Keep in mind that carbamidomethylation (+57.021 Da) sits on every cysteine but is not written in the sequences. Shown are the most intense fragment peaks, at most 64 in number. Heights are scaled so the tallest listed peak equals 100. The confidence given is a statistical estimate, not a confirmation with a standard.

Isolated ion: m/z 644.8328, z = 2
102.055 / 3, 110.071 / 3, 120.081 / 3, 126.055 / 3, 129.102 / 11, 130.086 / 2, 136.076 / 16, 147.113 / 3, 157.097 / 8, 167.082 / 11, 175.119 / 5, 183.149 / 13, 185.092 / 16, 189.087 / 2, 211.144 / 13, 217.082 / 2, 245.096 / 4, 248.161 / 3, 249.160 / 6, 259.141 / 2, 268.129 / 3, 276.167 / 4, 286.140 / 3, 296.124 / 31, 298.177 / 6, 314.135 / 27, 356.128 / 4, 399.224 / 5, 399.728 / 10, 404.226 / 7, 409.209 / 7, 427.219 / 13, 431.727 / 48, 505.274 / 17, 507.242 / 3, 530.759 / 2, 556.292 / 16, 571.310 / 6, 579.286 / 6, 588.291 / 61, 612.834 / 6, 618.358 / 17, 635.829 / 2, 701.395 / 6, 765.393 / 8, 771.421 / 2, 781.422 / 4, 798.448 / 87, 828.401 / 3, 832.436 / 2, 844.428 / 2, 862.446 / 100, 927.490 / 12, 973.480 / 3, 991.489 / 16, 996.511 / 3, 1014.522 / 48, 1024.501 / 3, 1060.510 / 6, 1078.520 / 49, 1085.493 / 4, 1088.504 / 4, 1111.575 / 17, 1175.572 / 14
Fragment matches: {"175.119": "y1", "276.167": "y2", "404.226": "y3", "505.274": "y4", "618.358": "y5", "765.393": "y6", "862.446": "y7", "431.727": "y7(2+)", "991.489": "y8", "1078.520": "y9", "1175.572": "y10", "588.291": "y10(2+)", "211.144": "b2", "298.177": "b3", "427.219": "b4", "259.141": "y2-NH3", "701.395": "y6-CH4SO", "798.448": "y7-CH4SO", "844.428": "y7-H2O", "399.728": "y7-CH4SO(2+)", "927.490": "y8-CH4SO", "973.480": "y8-H2O", "1014.522": "y9-CH4SO", "1060.510": "y9-H2O", "530.759": "y9-H2O(2+)", "1111.575": "y10-CH4SO", "556.292": "y10-CH4SO(2+)", "579.286": "y10-H2O(2+)", "409.209": "b4-H2O", "183.149": "a2", "399.224": "a4", "612.834": "precursor-CH4SO(2+)", "635.829": "precursor-H2O(2+)", "157.097": "internal-PS-CO", "167.082": "internal-PS-H2O", "185.092": "internal-PS", "189.087": "internal-SE-CO", "217.082": "internal-SE", "245.096": "internal-PM(+15.99)", "296.124": "internal-PSE-H2O", "314.135": "internal-PSE", "102.055": "imm. E"}
Top hit: IPSEPM(+15.99)LTQTR
Match probability: 99%
Runners-up: none in contention
Mods: oxidation on M6; Precursor mass error: +1.4 ppm; Share of listed intensity explained: 89%; Cleavages seen: 10 of 10; Measured neutral mass: 1287.651 Da

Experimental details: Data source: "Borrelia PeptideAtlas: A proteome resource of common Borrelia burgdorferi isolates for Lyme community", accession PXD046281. This one is from Borreliella burgdorferi. The sample: run type: fraction series; strain: B31-5A4; extract: total proteome, high pH reversed-phase fractionation; fraction: fraction 13.